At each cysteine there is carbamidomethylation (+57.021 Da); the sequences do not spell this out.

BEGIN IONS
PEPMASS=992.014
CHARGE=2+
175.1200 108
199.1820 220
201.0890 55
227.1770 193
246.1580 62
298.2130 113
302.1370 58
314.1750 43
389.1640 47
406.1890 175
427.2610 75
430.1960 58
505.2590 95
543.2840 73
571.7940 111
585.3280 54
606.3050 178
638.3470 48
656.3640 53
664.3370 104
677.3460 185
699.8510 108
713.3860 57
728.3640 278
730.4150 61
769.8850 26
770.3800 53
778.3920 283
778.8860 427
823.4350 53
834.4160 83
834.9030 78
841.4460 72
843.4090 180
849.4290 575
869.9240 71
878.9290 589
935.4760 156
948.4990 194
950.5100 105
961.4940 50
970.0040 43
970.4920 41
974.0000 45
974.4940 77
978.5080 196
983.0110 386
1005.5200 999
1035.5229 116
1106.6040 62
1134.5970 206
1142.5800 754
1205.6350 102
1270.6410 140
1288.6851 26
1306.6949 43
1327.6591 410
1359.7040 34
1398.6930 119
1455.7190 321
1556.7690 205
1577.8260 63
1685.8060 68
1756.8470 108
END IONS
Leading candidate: IIAETGAGQHGVATATVCAR (0.99)
Elemental formula: C82H139N27O28S; Theoretical neutral mass: 1982.0004 Da; Share of listed intensity explained: 94%; Cleavages seen: 19 of 19; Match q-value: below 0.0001; Observed mass: 1982.013 Da; Order not fixed by the main ion series: none
Assigned peaks:
- 175.1200: y1
- 199.1820: a2
- 201.0890: AE internal
- 227.1770: b2
- 246.1580: y2
- 298.2130: b3
- 302.1370: AET internal
- 314.1750: IAE internal
- 389.1640: y3-NH3
- 406.1890: y3
- 427.2610: b4
- 505.2590: y4
- 571.7940: y11++
- 585.3280: b6
- 606.3050: y5
- 656.3640: b7
- 664.3370: y13++
- 677.3460: y6
- 699.8510: y14++
- 713.3860: b8
- 728.3640: y15++
- 769.8850: y16-H2O++
- 770.3800: y16-NH3++
- 778.3920: y7
- 778.8860: y16++
- 823.4350: b9-H2O
- 834.9030: y17-NH3++
- 841.4460: b9
- 843.4090: y17++
- 849.4290: y8
- 869.9240: y18-H2O++
- 878.9290: y18++
- 935.4760: y19++
- 948.4990: y9
- 950.5100: a10
- 978.5080: b10
- 983.0110: precursor-H2O++
- 1005.5200: y10
- 1035.5229: b11
- 1106.6040: a12
- 1134.5970: b12
- 1142.5800: y11
- 1205.6350: b13
- 1270.6410: y12
- 1327.6591: y13
- 1359.7040: b15-H2O
- 1398.6930: y14
- 1455.7190: y15
- 1556.7690: y16
- 1577.8260: b17
- 1685.8060: y17
- 1756.8470: y18

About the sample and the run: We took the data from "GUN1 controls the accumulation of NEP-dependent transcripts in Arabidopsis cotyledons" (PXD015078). The sample derives from Arabidopsis thaliana. Recorded for this sample: strain: Col-0; genotype: wild type; material: seedlings (cotyledons); treatment: lincomycin; time: 6 days after sowing; extract: soluble protein fraction. Proteins were cut into peptides with trypsin. Spectra from Q Exactive.